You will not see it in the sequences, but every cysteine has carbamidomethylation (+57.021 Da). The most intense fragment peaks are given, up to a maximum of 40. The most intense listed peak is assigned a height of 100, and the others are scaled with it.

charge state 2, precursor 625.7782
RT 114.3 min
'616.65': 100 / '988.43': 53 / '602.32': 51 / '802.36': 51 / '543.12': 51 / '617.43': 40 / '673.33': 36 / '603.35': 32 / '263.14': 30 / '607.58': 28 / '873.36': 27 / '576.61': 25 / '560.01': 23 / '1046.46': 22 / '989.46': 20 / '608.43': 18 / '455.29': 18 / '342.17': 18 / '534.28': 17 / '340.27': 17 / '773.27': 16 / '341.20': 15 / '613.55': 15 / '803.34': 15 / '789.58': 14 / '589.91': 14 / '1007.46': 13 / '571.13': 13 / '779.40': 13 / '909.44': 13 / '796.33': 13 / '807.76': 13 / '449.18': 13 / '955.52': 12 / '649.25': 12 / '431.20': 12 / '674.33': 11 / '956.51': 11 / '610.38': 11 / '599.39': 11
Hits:
* FDGEEAFLHW: confident
Mods: none
Chemical formula: C60H75N13O17
Calculated mass: 1249.5404 Da
Error: +1.2 ppm
Explained intensity: 52%
Bond coverage: 7 of 9
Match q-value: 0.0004
Source protein: Glutaminyl-peptide cyclotransferase (QPCT, Q16769)
Position in protein: 198-207
Fragment matches:
'616.65': 100 <parent-H2O++> / '988.43': 53 <y8> / '602.32': 51 <y4> / '802.36': 51 <y6> / '543.12': 51 <unknown> / '617.43': 40 <unknown> / '673.33': 36 <y5> / '603.35': 32 <unknown> / '263.14': 30 <b2> / '607.58': 28 <unknown> / '873.36': 27 <unknown> / '576.61': 25 <unknown> / '560.01': 23 <unknown> / '1046.46': 22 <b9> / '989.46': 20 <y8 isotope> / '608.43': 18 <unknown> / '455.29': 18 <y3> / '342.17': 18 <y2> / '534.28': 17 <unknown> / '340.27': 17 <unknown> / '773.27': 16 <unknown> / '341.20': 15 <unknown> / '613.55': 15 <unknown> / '803.34': 15 <y6 isotope> / '789.58': 14 <unknown> / '589.91': 14 <unknown> / '1007.46': 13 <unknown> / '571.13': 13 <unknown> / '779.40': 13 <unknown> / '909.44': 13 <b8> / '796.33': 13 <b7> / '807.76': 13 <unknown> / '449.18': 13 <b4> / '955.52': 12 <unknown> / '649.25': 12 <b6> / '431.20': 12 <b4-H2O> / '674.33': 11 <y5 isotope> / '956.51': 11 <unknown> / '610.38': 11 <unknown> / '599.39': 11 <unknown>

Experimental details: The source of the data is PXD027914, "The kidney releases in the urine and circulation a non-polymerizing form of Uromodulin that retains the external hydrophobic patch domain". Material from Homo sapiens was analysed. The sample: method: Orbitrap Fusion Lumos, chymotrypsin digest, CID. Cleaved with chymotrypsin. Note that fragmentation was by CID. The fragment scans are low resolution (about ±0.5 m/z).